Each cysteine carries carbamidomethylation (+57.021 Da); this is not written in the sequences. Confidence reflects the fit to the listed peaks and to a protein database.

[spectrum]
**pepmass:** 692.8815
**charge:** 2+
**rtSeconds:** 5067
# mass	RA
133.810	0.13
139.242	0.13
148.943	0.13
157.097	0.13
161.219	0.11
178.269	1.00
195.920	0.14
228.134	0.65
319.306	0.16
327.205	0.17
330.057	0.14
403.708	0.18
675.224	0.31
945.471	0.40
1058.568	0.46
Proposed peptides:
1. [+43.0058]-LAVLSSSLTHWK, about even, 40%
Ion assignments:
157.097: b1
228.134: b2
327.205: b3
945.471: y8
1058.568: y9

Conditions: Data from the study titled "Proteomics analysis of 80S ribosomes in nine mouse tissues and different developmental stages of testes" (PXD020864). Biological source: Mus musculus. The sample: material: liver; time: adult; extract: 80S ribosome (monosome) proteins. Protein cleavage by trypsin. Acquisition details: instrument Orbitrap Fusion Lumos, fragmentation HCD.